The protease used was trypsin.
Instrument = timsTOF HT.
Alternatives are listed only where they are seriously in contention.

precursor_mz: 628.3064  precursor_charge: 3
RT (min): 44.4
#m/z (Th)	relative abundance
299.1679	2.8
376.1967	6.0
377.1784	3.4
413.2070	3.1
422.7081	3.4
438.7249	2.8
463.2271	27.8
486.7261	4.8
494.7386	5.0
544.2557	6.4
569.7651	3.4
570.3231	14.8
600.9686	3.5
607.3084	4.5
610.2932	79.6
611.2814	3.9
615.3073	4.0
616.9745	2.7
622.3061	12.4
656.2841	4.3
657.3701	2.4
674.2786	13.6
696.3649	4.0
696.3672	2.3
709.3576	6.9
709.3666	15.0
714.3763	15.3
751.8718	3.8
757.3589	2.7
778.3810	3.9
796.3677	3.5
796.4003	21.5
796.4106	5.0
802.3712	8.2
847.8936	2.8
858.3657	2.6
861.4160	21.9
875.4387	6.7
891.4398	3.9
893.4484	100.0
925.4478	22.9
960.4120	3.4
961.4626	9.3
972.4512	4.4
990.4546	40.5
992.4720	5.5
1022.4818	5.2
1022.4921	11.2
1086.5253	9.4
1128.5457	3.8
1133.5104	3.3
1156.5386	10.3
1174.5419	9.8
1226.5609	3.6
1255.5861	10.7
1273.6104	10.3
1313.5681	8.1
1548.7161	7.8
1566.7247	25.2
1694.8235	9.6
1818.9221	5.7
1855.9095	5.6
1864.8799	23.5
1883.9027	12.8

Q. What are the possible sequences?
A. TSKPGVSGM(+15.99)EPSVFSSNR (confidence 99%)

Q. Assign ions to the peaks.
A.
y3: 376.1967
y4: 463.2271
y5: 610.2932
y6: 709.3666
y7: 796.4003
y8: 893.4484
y9: 1022.4921
y11: 1226.5609
y12: 1313.5681
y15: 1566.7247
y16: 1694.8235
y17^2+: 891.4398
b6: 570.3231
b8: 714.3763
b9: 861.4160
b10: 990.4546
b11^2+: 544.2557
b12: 1174.5419
b13: 1273.6104
y7-H2O: 778.3810
y8-H2O: 875.4387
y15-H2O: 1548.7161
b3-H2O: 299.1679
b8-H2O: 696.3672
b10-H2O: 972.4512
b10-H2O^2+: 486.7261
b12-H2O: 1156.5386
b13-H2O: 1255.5861
p-H2O^3+: 622.3061
int. EPSV: 413.2070

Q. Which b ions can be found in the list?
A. b6, b8, b9, b10, b11, b12 and b13.

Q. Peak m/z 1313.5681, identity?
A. The ion y12 accounts for m/z 1313.5681: the last 12 residues (SGMEPSVFSSNR), charge 1+.